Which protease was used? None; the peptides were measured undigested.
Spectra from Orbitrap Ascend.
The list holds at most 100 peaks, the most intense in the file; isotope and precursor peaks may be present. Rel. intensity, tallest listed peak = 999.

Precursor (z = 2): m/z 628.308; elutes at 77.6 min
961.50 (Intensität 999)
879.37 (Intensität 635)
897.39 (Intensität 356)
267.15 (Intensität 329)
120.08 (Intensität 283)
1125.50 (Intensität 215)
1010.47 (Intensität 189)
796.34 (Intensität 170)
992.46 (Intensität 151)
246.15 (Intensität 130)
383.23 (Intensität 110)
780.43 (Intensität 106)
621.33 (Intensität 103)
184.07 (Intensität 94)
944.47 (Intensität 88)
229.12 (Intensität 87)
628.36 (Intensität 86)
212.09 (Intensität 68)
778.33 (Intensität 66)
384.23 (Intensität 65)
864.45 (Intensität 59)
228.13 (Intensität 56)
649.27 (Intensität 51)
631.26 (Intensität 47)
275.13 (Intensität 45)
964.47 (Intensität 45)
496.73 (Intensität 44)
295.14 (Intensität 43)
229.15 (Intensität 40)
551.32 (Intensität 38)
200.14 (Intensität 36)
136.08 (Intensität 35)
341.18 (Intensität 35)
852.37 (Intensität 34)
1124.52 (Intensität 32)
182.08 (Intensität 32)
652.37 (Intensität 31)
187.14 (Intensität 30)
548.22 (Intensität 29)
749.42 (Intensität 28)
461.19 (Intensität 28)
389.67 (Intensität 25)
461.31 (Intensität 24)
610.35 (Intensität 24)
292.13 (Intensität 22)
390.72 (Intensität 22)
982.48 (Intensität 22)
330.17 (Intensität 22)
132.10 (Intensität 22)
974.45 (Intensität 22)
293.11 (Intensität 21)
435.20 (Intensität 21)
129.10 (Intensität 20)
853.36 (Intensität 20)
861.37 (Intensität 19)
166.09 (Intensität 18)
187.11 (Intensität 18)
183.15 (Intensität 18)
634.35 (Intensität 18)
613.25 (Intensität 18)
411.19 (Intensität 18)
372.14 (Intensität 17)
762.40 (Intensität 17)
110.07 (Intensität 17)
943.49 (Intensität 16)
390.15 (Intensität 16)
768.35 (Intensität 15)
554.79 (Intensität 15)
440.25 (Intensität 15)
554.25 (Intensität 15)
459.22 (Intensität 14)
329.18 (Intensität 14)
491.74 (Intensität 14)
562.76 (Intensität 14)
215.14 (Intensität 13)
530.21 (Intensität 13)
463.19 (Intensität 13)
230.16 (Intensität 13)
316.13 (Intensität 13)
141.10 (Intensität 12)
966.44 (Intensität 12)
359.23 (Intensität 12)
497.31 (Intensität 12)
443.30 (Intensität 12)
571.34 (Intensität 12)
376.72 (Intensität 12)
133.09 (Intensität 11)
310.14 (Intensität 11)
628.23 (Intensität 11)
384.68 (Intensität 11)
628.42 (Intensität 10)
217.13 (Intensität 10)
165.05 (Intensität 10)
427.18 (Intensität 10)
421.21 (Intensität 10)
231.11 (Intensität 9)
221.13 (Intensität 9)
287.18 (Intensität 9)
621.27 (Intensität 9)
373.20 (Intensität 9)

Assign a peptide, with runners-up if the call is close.
1. HHDASTFTINI (confidence 99%)

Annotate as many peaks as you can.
[(110.07, "immonium H"), (120.08, "immonium F"), (132.10, "y1"), (187.14, "TI-28 internal"), (215.14, "TI internal"), (228.13, "y2-18"), (229.12, "y2-17"), (246.15, "y2"), (275.13, "b2"), (316.13, "b6-18^2"), (329.18, "TIN internal"), (359.23, "y3"), (372.14, "b3-18"), (389.67, "b7-18^2"), (390.15, "b3"), (461.19, "b4"), (496.73, "b9-18^2"), (530.21, "b5-18"), (548.22, "b5"), (554.25, "b10-17^2"), (562.76, "b10^2"), (631.26, "b6-18"), (649.27, "b6"), (768.35, "a7"), (778.33, "b7-18"), (796.34, "b7"), (879.37, "b8-18"), (897.39, "b8"), (964.47, "y9-17"), (982.48, "a9"), (992.46, "b9-18"), (1010.47, "b9"), (1124.52, "b10")]
Further peaks fit a co-eluting peptide: FFPDKPITQY/2 at m/z 628.32, with y1 182.08, b2 295.14, y2 310.14, y3 411.19, y5 621.33, y6 749.42, y7 864.45, y8 961.50